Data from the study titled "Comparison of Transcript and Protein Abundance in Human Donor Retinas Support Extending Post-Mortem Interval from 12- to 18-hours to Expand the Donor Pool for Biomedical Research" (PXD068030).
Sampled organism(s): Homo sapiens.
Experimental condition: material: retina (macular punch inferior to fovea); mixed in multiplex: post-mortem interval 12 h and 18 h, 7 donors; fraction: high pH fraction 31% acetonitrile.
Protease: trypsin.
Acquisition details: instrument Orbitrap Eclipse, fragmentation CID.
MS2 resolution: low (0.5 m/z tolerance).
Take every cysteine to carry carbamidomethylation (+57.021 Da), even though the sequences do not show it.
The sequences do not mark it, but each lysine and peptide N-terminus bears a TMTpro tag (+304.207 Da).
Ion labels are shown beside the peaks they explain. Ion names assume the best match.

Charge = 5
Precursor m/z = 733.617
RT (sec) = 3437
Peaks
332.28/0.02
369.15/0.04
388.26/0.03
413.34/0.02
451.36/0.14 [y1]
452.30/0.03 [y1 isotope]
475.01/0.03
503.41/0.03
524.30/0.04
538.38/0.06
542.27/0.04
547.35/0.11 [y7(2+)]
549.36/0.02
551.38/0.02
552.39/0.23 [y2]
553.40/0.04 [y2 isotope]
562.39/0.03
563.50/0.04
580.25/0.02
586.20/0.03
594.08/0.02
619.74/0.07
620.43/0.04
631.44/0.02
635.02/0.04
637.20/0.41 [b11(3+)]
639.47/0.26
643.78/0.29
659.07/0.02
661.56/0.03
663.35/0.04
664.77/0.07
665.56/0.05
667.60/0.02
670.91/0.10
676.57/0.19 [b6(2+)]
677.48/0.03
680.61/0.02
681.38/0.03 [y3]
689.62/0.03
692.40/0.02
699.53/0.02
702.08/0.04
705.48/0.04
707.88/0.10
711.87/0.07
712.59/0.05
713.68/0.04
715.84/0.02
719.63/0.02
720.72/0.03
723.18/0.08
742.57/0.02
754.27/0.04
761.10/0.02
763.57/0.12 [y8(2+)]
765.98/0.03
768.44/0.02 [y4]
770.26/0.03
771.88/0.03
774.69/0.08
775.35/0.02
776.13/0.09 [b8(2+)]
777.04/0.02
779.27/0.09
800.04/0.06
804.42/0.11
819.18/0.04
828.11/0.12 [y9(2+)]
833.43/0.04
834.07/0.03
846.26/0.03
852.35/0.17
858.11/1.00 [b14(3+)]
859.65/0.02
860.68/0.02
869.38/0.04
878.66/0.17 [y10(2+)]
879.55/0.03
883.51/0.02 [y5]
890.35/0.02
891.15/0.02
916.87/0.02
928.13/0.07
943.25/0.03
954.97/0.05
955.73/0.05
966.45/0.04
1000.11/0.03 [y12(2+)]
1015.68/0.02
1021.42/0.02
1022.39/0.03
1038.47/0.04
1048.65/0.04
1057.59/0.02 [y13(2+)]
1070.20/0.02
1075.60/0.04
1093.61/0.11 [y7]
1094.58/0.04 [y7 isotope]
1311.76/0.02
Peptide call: KPYQLIAQDNETEKPIDSETK
Confidence: 99%
Other contenders: -
PTMs: only the fixed ones
Formula: C138[13C]28H271N31[15N]8O51
Share of listed intensity explained: 44%
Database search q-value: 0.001
Protein: Excitatory amino acid transporter 1 (SLC1A3, P43003)
Residues: 521-541
Measured neutral mass: 3663.049 Da
Residues whose order the peaks leave open: K1-I6, A7-Q8, N10-E11, P15-I16